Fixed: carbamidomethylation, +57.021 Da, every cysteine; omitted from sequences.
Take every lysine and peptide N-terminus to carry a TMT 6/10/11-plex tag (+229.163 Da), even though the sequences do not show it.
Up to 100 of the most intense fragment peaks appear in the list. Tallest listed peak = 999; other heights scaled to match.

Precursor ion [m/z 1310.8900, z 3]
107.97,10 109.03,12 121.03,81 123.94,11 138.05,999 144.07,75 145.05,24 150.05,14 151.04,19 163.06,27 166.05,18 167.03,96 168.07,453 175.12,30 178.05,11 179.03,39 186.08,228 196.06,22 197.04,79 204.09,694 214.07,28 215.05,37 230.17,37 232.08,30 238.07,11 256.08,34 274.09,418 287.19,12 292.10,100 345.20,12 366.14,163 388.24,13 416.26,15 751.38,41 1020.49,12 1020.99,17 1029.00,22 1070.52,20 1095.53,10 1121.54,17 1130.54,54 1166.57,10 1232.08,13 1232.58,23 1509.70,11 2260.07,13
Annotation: ox HexNAc fragment (138.05); ox HexNAc fragment (144.07); ox HexNAc-2H2O (168.07); y1 (175.12); ox HexNAc-H2O (186.08); ox HexNAc (204.09); cleaved tag (230.17); ox NeuAc-H2O (274.09); b1 (287.19); ox NeuAc (292.10); ox HexHexNAc (366.14); b2 (388.24); y3 (416.26); b5 (751.38); Y0(2+) (1029.00); b8 (1095.53); Y1(2+) (1130.54); b9 (1166.57); Y2(2+) (1232.08); Y2(2+)+i (1232.58); Y1 (2260.07)
First choice: GTFTDCALAN(+1872.65)MTEQIR isolated at M+1
Estimated confidence: high, 90%
Mods: an N-glycan of composition HexNAc3Hex6NeuAc1 on N10
Calculated monoisotopic mass: 3928.6425 Da
Intensity explained: 83%
Backbone bonds with an ion: 7 of 15
Source protein: Collagen alpha-2(VI) chain (COL6A2, P12110)
Position in protein: 131-146
Taxon: Homo sapiens
Observed mass: 3929.648 Da (M+1 peak)
Residues whose order the peaks leave open: F3-D5, C6-L8, N10-E13, Q14-I15

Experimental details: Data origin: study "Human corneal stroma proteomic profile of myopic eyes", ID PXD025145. Species: Homo sapiens. Lenticule stroma pooled, SDT lysis, FASP trypsin digestion, TMT labelling (6 channels), high-pH reversed-phase fractionation; nano-LC C18, Q Exactive positive mode, data-dependent top-10 HCD. The sample: run type: fraction series; material: corneal stroma tissue (surgical lenticule); clinical group: myopia; tmt channels: low myopia (3 pools) and high myopia (3 pools); fraction: fraction 5. The peptides come from proteins digested with trypsin. Fragment spectra were generated by HCD and measured on Q Exactive.